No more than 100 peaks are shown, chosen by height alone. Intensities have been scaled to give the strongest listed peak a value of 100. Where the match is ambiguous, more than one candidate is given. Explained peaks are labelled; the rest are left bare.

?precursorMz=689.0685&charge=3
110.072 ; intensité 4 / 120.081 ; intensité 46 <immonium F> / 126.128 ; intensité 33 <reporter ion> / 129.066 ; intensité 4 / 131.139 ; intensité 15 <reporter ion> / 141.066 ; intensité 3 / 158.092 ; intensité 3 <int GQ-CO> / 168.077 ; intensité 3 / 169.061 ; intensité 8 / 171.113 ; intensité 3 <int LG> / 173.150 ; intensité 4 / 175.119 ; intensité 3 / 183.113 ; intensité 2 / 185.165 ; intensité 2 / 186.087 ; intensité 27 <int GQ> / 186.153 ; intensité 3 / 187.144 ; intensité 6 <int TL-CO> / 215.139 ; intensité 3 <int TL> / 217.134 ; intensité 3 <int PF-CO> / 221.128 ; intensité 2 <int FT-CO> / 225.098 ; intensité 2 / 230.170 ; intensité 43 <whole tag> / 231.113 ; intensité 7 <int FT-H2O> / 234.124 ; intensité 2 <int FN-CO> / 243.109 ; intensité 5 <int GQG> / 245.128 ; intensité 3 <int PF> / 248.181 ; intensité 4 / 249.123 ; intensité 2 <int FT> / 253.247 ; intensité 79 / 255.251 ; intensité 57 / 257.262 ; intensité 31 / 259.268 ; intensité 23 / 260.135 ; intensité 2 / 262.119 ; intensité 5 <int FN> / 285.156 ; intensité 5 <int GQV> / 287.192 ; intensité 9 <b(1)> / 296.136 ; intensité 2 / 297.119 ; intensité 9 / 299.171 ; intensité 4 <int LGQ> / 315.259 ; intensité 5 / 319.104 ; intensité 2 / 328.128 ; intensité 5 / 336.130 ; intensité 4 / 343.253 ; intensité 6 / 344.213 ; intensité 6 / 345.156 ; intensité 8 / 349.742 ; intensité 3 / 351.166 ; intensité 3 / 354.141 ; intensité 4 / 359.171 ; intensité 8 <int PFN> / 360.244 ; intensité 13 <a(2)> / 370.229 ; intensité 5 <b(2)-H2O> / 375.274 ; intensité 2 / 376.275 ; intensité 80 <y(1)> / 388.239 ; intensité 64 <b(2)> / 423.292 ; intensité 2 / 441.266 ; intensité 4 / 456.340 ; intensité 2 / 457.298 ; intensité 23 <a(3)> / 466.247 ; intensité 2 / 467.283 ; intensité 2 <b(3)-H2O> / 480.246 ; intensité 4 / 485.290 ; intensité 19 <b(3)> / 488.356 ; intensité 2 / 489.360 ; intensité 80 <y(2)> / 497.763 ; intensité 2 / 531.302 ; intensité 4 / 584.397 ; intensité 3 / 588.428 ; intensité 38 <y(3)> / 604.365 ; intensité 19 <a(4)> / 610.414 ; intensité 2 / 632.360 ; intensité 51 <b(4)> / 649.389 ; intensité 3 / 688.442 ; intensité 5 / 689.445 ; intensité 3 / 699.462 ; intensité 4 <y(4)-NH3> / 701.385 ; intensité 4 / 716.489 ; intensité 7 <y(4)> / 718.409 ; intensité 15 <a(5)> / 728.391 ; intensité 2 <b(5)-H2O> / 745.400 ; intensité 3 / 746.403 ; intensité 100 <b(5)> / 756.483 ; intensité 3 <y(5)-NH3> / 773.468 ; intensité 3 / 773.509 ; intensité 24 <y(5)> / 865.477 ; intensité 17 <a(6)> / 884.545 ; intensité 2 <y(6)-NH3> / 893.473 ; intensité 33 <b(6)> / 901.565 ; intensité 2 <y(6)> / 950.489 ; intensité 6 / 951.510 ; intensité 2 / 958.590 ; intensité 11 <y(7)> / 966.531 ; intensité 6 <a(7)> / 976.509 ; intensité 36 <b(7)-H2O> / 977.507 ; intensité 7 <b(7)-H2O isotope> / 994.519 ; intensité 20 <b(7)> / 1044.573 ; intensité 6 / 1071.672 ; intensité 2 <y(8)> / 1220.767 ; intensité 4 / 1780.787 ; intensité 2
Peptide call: (+229.16)-GTPFNFTLGQGQVIK(+229.16) - near certain
Modifications: a TMT 6/10/11-plex tag on the N-terminus and a TMT 6/10/11-plex tag on K15
Molecular formula: C90[13C]8H155N21[15N]2O25
Mass error: +3.1 ppm
Intensity explained: 72%
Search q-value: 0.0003
Protein: peptidylprolyl isomerase (KIW84_046116, A0A9D4XQM5)
Position in protein: 82-96
Taxon: Pisum sativum
Measured neutral mass: 2064.184 Da

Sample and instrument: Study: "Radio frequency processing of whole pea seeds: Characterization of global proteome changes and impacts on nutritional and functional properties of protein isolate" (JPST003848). The analysed material came from Lathyrus oleraceus subsp. oleraceus. The sample: material: seed protein isolate. The digestion used trypsin. Run on Q Exactive.